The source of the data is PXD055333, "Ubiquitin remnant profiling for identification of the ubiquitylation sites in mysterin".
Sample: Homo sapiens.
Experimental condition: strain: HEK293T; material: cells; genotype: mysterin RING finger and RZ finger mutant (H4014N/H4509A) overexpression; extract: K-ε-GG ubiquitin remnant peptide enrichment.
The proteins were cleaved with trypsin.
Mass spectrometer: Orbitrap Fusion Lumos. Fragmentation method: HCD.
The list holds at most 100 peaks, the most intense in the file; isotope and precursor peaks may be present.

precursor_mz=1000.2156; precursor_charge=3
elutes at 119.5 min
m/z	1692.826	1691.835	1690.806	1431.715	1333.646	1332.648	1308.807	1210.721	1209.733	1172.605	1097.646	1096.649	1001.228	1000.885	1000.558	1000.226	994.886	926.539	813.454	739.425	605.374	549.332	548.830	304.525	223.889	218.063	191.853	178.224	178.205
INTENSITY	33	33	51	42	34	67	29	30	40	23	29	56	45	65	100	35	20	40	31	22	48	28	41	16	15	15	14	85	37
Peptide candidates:
#1 SRGALGSIALLGLVGTTVC(+57.02)SAFQHLGWVK (confidence 90%)
Calculated monoisotopic mass: 2997.6222 Da
Precursor mass error: +0.9 ppm
Share of listed intensity explained: 52%
Cleavages seen: 9 of 28
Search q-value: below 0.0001
Residues whose order the peaks leave open: S1-A9, L11-G12, G15-T17, S20-Q23, H24-K29
Assigned peaks:
| m/z | ion |
|---|---|
| 548.830 | b12^2+ |
| 549.332 | b12^2+ M+1 |
| 605.374 | b13^2+ |
| 739.425 | y6 |
| 813.454 | b9 |
| 926.539 | b10 |
| 1096.649 | b12 |
| 1097.646 | b12 M+1 |
| 1172.605 | y10 |
| 1209.733 | b13 |
| 1308.807 | b14 |
| 1332.648 | y11 |
| 1333.646 | y11 M+1 |
| 1431.715 | y12 |
| 1690.806 | y15 |